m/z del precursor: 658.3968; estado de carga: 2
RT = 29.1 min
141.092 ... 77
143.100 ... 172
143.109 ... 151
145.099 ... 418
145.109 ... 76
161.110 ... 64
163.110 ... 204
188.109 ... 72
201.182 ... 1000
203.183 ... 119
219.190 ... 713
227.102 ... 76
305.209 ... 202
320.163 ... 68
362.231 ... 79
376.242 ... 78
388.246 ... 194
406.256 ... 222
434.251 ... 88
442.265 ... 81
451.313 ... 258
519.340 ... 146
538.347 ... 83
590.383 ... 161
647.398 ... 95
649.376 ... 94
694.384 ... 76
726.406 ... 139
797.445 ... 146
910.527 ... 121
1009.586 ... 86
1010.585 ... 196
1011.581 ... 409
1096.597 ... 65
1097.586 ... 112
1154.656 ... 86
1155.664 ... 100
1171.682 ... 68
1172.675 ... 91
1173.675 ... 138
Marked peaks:
305.209  whole tag
406.256  b1
451.313  y1
519.340  b2
538.347  y2
590.383  b3
647.398  b4
726.406  y4
797.445  y5
910.527  y6
Assignment: (itraq8)-TLAGMSK(itraq8) [0.99]
Modifications: an iTRAQ 8-plex tag on the N-terminus and an iTRAQ 8-plex tag on K7
Formula: C43[13C]14H102N14[15N]2O16S
Precursor mass error: -0.0 ppm
Bond coverage: 6 of 6
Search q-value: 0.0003
Residues whose order the peaks leave open: none

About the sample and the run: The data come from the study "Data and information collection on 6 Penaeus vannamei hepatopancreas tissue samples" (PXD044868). Taxonomy: Penaeus vannamei. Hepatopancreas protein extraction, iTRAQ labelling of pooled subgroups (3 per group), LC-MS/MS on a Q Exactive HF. Conditions of this sample: material: hepatopancreas; treatment: white spot syndrome virus infection; time: 12 h post infection. The protein sample was treated with trypsin for digestion. Mass spectrometer: Q Exactive HF.